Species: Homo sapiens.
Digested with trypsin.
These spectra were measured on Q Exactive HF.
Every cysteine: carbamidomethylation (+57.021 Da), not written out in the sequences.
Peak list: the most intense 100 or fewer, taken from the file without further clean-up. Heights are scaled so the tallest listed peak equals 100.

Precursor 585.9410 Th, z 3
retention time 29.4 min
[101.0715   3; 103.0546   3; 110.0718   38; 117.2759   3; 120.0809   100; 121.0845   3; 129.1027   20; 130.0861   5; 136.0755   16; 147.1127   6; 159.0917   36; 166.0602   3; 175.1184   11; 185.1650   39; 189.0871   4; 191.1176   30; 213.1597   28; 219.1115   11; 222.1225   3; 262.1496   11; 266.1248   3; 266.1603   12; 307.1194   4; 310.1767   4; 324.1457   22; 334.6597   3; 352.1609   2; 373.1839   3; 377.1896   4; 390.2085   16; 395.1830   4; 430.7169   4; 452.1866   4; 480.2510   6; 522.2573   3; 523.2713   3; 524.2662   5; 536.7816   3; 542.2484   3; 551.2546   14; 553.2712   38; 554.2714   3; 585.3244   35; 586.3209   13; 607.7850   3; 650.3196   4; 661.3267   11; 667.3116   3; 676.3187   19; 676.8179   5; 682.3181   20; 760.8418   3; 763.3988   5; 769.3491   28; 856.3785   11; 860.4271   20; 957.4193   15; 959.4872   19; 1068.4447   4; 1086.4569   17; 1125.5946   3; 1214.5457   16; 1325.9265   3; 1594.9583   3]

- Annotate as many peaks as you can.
  - 175.1184: y1 +R
- 262.1496: y2 +S
- 390.2085: y3 +Q
- 553.2712: y4 +Y
- 682.3181: y5 +E
- 769.3491: y6 +S
- 856.3785: y7 +S
- 957.4193: y8 +T
- 1086.4569: y9 +E
- 1214.5457: y10 +K
- 607.7850: y10^2+
- 676.3187: y11^2+ +H
- 219.1115: b2 +FA
- 542.2484: b4 +WH
- 373.1839: y3-NH3
- 1068.4447: y9-H2O
- 667.3116: y11-H2O^2+
- 760.8418: y12-NH3^2+
- 191.1176: a2
- 377.1896: a3
- 189.0871: TS internal
- 266.1603: HK internal
- 324.1457: WH internal
- 395.1830: AWH internal
- 101.0715: imm(Q)
- 110.0718: imm(H)
- 120.0809: imm(F)
- 136.0755: imm(Y)
- 159.0917: imm(W)
- 121.0845: imm(F) isotope
- 554.2714: y4 isotope
- 676.8179: y11^2+ isotope

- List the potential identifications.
  FAWHKETSSEYQSR 99%